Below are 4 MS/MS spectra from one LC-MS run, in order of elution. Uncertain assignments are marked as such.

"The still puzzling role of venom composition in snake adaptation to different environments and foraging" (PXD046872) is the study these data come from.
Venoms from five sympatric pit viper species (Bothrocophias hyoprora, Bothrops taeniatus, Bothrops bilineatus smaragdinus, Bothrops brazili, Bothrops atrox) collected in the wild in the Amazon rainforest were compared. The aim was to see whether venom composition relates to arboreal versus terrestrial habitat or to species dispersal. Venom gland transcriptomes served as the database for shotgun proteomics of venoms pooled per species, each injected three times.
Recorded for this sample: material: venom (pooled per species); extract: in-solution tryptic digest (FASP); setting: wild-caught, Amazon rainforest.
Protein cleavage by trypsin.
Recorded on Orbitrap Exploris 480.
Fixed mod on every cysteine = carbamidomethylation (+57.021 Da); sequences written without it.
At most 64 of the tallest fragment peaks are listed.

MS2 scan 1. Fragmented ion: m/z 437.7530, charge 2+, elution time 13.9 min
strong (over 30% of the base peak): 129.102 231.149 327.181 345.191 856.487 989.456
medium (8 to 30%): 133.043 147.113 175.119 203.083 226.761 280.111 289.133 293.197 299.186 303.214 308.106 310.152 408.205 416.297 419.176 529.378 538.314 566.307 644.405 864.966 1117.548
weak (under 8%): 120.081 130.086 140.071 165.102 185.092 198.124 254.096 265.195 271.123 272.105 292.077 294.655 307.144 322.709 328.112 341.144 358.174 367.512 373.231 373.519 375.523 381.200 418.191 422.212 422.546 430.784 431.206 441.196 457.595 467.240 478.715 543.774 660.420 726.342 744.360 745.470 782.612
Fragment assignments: y1 (175.119); y2 (303.214); y3 (416.297); y4 (529.378); y4(2+) (265.195); y5 (644.405); y5(2+) (322.709); y6(2+) (373.231); b3-H2O (328.112); b4-H2O (441.196)
Plausible peptides:
  ETDLLKR (90%)
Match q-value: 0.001 | Measured neutral mass: 873.491 Da

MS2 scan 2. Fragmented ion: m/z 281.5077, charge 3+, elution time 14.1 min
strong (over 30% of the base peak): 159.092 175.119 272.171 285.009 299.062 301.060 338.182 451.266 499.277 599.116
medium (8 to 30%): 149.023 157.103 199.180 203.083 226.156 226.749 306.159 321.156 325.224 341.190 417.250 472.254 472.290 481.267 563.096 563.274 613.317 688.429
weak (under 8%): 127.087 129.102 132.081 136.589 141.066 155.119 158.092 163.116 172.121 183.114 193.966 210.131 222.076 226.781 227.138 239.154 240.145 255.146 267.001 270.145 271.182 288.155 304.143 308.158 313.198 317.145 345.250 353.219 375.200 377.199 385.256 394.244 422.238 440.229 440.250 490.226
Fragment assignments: y1 (175.119); y2 (272.171); y2(2+) (136.589); y3 (385.256); y4 (472.290); y1-NH3 (158.092); y2-NH3 (255.146); b4-H2O (353.219); b5-H2O (440.250)
Plausible peptides:
  VATVSLPR (95%)
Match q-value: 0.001 | Source protein: Trypsin (P00761) | Measured neutral mass: 841.501 Da

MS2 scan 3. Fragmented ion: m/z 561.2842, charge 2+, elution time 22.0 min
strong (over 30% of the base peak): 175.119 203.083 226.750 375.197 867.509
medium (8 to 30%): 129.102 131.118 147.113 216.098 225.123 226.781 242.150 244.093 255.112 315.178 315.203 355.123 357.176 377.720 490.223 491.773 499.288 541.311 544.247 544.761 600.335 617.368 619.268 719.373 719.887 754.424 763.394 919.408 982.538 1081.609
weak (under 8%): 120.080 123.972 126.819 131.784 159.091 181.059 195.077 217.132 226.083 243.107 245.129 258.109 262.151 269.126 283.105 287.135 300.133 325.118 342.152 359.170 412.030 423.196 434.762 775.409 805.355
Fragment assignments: y1 (147.113); y3 (315.203); y5 (499.288); y6 (600.335); y7 (763.394); b3 (359.170); y1-H2O (129.102); b2-NH3 (195.077); imm. F (120.080)
Plausible peptides:
  NPFYTPSPAK (90%)
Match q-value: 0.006 | Source protein: BATXPDE1 (A0A1L8D6B7) | Measured neutral mass: 1120.554 Da

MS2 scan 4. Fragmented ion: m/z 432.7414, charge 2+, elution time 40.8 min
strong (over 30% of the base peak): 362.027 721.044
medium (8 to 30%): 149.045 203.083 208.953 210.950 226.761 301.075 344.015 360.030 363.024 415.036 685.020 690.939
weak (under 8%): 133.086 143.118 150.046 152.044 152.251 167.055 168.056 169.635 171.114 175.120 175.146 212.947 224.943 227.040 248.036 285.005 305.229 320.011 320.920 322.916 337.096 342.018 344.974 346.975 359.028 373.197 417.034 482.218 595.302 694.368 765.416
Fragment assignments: y1 (175.120); y3 (482.218); y4 (595.302); y5 (694.368); y6 (765.416); b2 (171.114); a2 (143.118)
Plausible peptides:
  VAVICFR (80%)
Measured neutral mass: 863.468 Da